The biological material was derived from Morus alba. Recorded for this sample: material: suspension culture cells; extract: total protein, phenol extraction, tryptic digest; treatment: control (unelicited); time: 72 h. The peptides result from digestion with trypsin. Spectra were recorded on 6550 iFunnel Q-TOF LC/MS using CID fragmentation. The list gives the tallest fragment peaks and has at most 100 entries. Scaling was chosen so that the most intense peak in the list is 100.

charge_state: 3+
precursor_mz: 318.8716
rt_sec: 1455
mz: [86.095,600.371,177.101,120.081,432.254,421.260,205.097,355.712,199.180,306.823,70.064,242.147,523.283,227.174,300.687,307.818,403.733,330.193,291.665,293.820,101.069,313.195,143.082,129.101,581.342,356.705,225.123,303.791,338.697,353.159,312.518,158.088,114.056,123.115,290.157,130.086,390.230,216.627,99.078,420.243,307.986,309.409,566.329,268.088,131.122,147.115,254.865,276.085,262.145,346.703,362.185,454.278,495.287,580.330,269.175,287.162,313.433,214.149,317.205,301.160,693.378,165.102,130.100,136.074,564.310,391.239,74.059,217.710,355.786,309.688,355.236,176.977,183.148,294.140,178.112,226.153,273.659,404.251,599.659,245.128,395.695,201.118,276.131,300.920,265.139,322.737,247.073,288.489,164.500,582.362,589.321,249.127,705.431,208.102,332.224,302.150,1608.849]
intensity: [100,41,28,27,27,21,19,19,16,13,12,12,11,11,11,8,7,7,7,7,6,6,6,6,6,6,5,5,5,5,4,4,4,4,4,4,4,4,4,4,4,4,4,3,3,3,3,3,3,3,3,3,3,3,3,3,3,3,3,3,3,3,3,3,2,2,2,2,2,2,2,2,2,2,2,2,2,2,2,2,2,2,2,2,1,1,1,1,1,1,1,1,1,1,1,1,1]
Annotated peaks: 70.064: imm. P, 74.059: y1++, 86.095: imm. L/I, 129.101: y1-H2O, 130.086: y1-NH3, 147.115: y1, 199.180: a2, 227.174: b2, 242.147: int LQ, 262.145: y2, 300.687: y5++, 313.195: precursor-NH3+++, 355.236: b3, 355.712: y6-H2O++, 390.230: y3, 421.260: y7++, 582.362: y5-H2O, 600.371: y5
Top hit: LLQPIKDK - 99%
Modifications: none
Precursor mass error: +2.1 ppm
Share of listed intensity explained: 44%
Bonds covered: 6 of 7
Measured neutral mass: 953.593 Da
Residues the ladder does not order: P4-I5